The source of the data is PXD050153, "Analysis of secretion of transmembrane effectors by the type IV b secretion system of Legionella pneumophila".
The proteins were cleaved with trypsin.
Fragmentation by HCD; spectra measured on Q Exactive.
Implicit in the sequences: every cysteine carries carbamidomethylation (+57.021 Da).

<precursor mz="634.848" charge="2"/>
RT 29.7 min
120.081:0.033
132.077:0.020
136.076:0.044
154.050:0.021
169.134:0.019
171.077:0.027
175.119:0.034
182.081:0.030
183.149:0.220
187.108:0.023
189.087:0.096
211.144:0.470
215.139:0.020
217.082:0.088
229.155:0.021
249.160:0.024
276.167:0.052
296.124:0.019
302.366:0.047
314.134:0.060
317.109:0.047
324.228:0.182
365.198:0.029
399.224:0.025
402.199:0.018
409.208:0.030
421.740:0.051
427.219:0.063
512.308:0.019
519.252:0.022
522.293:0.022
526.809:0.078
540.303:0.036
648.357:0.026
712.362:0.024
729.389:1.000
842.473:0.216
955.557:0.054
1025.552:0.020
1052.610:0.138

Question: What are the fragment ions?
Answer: 175.119 [y1]; 276.167 [y2]; 519.252 [y4]; 729.389 [y6]; 365.198 [y6^2]; 842.473 [y7]; 421.740 [y7^2]; 955.557 [y8]; 1052.610 [y9]; 526.809 [y9^2]; 217.082 [b2]; 314.134 [b3]; 427.219 [b4]; 540.303 [b5]; 712.362 [y6-NH3]; 296.124 [b3-H2O]; 409.208 [b4-H2O]; 522.293 [b5-H2O]; 189.087 [a2]; 399.224 [a4]; 512.308 [a5]; 183.149 [int PL-CO]; 211.144 [int PL]; 324.228 [int PLL]

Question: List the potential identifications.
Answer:
1) SEPLLPINETR - 99%

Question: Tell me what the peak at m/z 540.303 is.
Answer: m/z 540.303 is b5: the first 5 residues (SEPLL), charge 1+.